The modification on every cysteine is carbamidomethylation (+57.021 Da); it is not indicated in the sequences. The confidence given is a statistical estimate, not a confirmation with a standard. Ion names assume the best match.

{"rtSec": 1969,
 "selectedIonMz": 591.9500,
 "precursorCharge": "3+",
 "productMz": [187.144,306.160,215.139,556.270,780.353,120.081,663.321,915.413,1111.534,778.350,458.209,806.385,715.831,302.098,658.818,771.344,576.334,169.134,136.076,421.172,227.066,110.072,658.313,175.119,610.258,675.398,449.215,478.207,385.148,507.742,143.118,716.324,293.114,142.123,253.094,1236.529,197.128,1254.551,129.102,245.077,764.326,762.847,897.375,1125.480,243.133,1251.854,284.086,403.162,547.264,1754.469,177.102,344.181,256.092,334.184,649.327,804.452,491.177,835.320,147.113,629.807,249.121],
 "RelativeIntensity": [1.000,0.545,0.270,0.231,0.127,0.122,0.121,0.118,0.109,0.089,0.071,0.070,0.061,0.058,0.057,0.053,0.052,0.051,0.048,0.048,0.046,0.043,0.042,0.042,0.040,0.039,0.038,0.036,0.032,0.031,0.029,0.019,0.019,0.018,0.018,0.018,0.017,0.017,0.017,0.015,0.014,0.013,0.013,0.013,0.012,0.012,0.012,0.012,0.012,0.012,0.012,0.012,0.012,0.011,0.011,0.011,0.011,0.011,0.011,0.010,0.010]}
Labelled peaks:
mz,ion
175.12,y1 +R
306.16,y2 +M
478.21,y4 +GD
663.32,y6 +GK
778.35,y7 +D
915.41,y8 +H
458.21,y8++
507.74,y9++ +V
1111.53,y10 +P
556.27,y10++
629.81,y11++ +F
658.31,y12++ +G
715.83,y13++ +D
780.35,y14++ +E
215.14,b2 +TL
344.18,b3 +E
547.26,y10-H2O++
771.34,y14-H2O++
197.13,b2-H2O
187.14,a2
227.07,int ED-H2O
243.13,int LE
245.08,int ED
253.09,int HD
284.09,int EDG-H2O
302.10,int EDG
449.22,int PVHD
110.07,immonium H
120.08,immonium F
658.82,y12++ M+1
Candidate sequences:
1. TLEDGFPVHDGKGDMR (confidence 0.90)
Formula: C75H116N22O26S
Calculated monoisotopic mass: 1772.8152 Da
Order not fixed by the main ion series: T1-L2, G11-K12, G13-D14

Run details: Species: Homo sapiens. Fragmentation mode: HCD.